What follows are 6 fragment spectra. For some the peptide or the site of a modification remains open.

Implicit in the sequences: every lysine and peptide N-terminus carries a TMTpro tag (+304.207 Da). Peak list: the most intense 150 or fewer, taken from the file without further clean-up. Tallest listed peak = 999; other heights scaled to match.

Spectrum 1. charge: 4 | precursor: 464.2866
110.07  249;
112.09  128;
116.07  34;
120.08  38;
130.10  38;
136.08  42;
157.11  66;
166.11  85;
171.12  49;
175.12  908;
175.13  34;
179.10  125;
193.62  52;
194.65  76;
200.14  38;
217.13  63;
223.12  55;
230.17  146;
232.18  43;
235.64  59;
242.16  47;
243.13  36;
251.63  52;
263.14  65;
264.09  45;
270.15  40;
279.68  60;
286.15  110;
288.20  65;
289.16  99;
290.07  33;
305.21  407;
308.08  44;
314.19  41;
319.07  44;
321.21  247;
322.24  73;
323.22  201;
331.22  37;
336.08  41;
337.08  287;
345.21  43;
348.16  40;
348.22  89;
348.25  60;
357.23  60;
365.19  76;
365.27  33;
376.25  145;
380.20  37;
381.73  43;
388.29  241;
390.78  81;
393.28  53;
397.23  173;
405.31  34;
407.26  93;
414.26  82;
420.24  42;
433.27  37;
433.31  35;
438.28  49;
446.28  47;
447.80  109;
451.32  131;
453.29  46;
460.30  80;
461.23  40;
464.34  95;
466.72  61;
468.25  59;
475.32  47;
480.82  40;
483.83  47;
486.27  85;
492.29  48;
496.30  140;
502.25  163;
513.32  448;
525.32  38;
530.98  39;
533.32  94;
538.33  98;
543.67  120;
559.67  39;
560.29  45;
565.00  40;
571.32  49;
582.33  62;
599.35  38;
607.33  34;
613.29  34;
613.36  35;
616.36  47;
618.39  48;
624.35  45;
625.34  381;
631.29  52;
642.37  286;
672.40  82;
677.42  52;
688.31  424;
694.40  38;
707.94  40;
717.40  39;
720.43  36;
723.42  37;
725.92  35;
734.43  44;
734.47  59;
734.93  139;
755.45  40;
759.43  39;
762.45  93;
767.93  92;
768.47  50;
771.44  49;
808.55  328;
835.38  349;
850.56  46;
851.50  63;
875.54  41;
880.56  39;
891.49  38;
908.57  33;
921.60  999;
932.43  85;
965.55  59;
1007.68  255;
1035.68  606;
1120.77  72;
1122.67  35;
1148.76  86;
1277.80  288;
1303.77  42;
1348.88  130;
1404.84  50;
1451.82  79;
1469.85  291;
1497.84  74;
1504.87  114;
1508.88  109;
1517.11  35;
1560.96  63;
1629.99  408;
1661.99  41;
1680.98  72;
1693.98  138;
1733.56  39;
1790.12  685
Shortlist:
  AKNLIEVM(+15.99)RR 90%
Residues the ladder does not order: N3-L4, V7-M8
Peak annotations: 112.09 -> imm R-NH3, 157.11 -> y1-H2O, 166.11 -> y2(2+), 175.12 -> y1, 289.16 -> y4(2+), 305.21 -> whole tag, 314.19 -> y2-NH3, 331.22 -> y2, 348.25 -> a1, 376.25 -> b1, 414.26 -> y3-CH4SO, 453.29 -> b3-NH3(2+), 461.23 -> y3-NH3, 513.32 -> y4-CH4SO, 560.29 -> y4-NH3, 642.37 -> y5-CH4SO, 755.45 -> y6-CH4SO, 808.55 -> b2, 1007.68 -> a4, 1035.68 -> b4, 1120.77 -> a5, 1148.76 -> b5, 1277.80 -> b6, 1661.99 -> b9-H2O

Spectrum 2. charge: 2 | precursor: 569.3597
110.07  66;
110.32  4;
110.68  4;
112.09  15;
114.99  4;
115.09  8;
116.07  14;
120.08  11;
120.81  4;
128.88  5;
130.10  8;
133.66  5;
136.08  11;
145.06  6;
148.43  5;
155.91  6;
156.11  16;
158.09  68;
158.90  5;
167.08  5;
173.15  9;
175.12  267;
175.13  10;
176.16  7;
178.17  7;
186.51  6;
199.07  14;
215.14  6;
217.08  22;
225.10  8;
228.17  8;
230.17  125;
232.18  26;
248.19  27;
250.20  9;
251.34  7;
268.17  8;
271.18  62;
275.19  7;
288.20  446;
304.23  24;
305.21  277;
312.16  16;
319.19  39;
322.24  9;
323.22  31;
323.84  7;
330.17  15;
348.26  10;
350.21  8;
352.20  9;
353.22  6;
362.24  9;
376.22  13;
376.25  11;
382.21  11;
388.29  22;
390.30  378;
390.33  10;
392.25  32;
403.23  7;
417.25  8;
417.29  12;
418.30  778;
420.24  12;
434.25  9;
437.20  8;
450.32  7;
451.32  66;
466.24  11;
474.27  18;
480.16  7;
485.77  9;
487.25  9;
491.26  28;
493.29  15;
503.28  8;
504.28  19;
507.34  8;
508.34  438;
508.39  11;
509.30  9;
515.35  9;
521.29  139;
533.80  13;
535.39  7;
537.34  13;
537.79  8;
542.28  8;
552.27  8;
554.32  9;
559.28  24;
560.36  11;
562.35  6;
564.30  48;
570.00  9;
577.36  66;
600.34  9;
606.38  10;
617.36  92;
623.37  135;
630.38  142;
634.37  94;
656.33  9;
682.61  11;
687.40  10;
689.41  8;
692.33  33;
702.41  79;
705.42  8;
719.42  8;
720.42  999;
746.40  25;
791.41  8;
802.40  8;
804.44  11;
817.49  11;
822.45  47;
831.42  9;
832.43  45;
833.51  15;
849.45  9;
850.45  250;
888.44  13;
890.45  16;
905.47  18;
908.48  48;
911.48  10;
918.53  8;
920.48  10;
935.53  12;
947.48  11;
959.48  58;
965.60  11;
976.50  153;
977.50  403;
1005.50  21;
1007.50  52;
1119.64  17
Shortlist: unknown

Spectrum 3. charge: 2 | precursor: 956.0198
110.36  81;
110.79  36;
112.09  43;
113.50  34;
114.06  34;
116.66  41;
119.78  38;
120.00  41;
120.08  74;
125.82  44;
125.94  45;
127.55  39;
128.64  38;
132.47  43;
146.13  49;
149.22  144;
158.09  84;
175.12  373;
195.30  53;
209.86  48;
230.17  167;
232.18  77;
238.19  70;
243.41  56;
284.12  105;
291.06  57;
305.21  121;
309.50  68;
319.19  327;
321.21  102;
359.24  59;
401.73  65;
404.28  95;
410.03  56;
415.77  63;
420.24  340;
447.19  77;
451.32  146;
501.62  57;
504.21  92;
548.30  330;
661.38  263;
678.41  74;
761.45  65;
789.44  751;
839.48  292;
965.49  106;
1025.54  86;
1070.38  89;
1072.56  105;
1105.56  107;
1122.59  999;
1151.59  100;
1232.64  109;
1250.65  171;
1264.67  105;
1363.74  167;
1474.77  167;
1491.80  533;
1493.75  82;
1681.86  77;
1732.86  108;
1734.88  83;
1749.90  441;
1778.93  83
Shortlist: no confident match

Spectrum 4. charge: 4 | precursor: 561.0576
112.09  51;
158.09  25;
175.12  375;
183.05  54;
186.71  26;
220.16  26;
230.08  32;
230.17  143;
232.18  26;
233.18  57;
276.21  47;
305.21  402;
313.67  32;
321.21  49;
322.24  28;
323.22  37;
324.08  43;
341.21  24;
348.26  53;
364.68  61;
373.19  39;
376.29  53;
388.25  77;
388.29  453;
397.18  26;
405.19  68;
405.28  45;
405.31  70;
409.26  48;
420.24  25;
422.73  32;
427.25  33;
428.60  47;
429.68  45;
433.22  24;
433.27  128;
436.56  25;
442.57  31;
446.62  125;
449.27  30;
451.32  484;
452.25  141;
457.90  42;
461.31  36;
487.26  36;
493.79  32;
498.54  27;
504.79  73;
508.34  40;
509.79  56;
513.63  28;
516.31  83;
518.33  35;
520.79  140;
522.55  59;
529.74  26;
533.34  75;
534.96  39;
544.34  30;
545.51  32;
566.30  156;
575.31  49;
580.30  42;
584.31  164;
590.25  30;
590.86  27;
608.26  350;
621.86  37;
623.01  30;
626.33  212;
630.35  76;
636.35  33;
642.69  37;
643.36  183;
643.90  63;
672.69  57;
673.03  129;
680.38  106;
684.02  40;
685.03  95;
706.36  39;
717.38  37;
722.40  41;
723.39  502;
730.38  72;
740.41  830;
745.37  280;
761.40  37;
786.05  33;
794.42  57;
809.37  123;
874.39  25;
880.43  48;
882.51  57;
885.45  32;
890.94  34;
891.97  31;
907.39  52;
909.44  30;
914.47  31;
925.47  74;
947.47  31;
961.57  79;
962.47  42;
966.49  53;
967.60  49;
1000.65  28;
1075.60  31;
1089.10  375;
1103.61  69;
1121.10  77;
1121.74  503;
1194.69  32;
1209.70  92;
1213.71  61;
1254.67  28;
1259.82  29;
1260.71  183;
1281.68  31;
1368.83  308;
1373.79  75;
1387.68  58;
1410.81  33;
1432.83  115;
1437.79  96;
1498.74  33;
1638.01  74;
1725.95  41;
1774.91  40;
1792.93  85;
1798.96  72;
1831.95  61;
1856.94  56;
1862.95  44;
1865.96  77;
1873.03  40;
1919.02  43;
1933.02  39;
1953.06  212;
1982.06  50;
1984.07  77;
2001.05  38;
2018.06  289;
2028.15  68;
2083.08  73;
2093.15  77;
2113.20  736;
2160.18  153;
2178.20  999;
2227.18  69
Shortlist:
  M(+15.99)QNDM(+15.99)KLPPSQRR 85%
Residues the ladder does not order: N3-D4, M5-K6, P9-S10, Q11-R12
Peak annotations: 112.09 -> imm R-NH3, 158.09 -> y1-NH3, 175.12 -> y1, 305.21 -> whole tag, 313.67 -> y5-NH3(2+), 427.25 -> y7(2+), 452.25 -> b1, 516.31 -> b2-CH4SO, 580.30 -> b2, 626.33 -> y5-NH3, 630.35 -> b3-CH4SO, 643.36 -> y5, 722.40 -> y6-H2O, 723.39 -> y6-NH3, 740.41 -> y6, 745.37 -> b4-CH4SO, 809.37 -> b4, 891.97 -> b10(2+), 1121.10 -> prec(2+), 1368.83 -> y9-CH4SO, 1432.83 -> y9, 1437.79 -> b7-CH4SO, 1725.95 -> y12-CH4SO

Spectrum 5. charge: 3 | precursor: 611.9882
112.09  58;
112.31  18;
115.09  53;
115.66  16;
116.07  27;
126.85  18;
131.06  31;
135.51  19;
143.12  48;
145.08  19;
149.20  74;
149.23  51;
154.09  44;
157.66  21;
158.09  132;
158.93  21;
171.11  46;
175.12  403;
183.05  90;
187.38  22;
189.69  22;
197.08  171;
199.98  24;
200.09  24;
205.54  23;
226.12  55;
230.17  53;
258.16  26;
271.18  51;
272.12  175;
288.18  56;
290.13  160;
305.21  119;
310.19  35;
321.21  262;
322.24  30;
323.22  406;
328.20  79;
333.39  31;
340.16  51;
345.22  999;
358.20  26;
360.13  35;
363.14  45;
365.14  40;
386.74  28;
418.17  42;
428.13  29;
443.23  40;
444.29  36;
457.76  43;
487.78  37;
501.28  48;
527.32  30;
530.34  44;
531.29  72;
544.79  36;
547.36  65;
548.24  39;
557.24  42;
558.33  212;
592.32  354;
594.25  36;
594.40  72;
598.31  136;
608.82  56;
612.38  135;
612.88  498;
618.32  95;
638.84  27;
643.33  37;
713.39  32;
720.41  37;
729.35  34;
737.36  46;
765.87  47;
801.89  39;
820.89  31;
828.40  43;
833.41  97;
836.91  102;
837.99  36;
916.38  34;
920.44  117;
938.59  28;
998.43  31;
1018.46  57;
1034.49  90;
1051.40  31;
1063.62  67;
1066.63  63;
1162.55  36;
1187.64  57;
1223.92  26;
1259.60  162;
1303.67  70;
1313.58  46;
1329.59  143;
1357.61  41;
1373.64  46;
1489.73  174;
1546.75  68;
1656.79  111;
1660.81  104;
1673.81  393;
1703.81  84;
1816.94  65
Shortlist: none found

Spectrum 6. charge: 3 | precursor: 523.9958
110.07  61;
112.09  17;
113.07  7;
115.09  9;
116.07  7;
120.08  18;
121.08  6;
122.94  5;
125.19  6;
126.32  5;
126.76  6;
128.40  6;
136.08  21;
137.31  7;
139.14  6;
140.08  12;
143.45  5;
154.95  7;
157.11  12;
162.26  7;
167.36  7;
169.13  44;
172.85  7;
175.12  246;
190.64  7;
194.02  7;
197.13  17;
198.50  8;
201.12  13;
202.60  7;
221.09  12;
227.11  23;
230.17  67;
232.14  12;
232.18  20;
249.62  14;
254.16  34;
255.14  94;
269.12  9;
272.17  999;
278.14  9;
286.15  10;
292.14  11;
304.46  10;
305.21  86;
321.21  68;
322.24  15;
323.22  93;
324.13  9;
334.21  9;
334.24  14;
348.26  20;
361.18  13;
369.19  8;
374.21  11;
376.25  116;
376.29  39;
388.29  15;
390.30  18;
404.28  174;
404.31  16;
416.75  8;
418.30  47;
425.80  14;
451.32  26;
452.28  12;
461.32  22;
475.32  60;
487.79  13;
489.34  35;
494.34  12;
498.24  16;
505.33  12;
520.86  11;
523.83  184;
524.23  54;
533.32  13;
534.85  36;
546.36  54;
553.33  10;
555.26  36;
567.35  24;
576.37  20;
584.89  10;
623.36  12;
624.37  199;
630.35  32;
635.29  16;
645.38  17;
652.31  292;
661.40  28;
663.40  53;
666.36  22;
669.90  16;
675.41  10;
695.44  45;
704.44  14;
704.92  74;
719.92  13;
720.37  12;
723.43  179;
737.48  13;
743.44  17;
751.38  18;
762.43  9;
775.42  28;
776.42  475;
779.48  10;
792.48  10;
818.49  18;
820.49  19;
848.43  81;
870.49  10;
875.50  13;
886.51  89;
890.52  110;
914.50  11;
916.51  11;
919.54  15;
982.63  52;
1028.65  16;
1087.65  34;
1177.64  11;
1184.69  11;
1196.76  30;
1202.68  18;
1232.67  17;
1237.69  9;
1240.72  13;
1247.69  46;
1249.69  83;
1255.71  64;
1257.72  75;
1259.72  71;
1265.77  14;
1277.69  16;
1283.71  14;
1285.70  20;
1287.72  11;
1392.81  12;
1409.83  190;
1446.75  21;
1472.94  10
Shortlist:
  LKAFQAQR 55%
Peak annotations: 112.09 -> imm R-NH3, 120.08 -> imm F, 157.11 -> y1-H2O, 175.12 -> y1, 286.15 -> y2-NH3, 305.21 -> whole tag, 374.21 -> y3, 390.30 -> a1, 418.30 -> b1, 425.80 -> b2(2+), 461.32 -> b3(2+), 534.85 -> b4(2+), 720.37 -> y6, 1196.76 -> b5

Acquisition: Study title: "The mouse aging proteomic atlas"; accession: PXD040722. The sample comes from Mus musculus. Enzyme: trypsin. The data come from Orbitrap Fusion Lumos.